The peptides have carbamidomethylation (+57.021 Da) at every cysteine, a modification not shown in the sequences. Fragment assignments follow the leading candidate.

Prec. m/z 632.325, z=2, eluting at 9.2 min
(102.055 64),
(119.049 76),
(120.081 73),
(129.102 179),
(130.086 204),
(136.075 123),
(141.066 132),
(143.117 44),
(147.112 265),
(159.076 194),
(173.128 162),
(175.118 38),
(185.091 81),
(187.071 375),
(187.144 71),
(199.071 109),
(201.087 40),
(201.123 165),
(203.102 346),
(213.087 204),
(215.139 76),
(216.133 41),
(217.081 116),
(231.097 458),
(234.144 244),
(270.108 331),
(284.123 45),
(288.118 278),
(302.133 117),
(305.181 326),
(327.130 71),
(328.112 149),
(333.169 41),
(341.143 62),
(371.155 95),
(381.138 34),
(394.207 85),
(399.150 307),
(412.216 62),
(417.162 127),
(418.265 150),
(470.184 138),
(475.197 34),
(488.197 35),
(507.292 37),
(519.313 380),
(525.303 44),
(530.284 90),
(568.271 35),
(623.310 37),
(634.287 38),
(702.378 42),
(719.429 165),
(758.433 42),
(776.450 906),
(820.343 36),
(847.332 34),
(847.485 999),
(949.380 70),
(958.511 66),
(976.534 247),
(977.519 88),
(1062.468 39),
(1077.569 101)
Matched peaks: {"147.11": "y1 +K", "234.14": "y2 +S", "305.18": "y3 +A", "418.27": "y4 +L", "519.31": "y5 +T", "719.43": "y7 +SI", "776.45": "y8 +G", "847.49": "y9 +A", "976.53": "y10 +E", "1077.57": "y11 +T", "187.07": "b2 +AD", "288.12": "b3 +T", "417.16": "b4 +E", "488.20": "b5 +A", "129.10": "y1-H2O", "130.09": "y1-NH3", "216.13": "y2-H2O", "758.43": "y8-H2O", "958.51": "y10-H2O", "530.28": "y11-H2O++", "270.11": "b3-H2O", "399.15": "b4-H2O", "470.18": "b5-H2O", "159.08": "a2", "173.13": "internal-SI-CO", "187.14": "internal-IT-CO", "199.07": "internal-DT-H2O", "201.09": "internal-EA", "201.12": "internal-SI", "203.10": "internal-TE-CO", "213.09": "internal-TE-H2O", "215.14": "internal-IT", "217.08": "internal-DT", "231.10": "internal-TE", "284.12": "internal-TEA-H2O", "302.13": "internal-TEA", "102.06": "immonium E"}
Peptide call: ADTEAGSITLASK
Certainty: confident, 99%
Not ruled out: none
Matched intensity: 83% | Backbone bonds with an ion: 10 of 12 | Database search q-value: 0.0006 | Measured neutral mass: 1262.635 Da

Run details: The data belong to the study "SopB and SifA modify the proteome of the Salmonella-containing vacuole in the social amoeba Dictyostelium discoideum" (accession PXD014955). Organisms in this study: Dictyostelium discoideum and Salmonella enterica subsp. enterica serovar Typhimurium str. 14028S. Recorded for this sample: fraction: gel slice 1. The proteins were cleaved with trypsin. These are HCD spectra acquired on Q Exactive.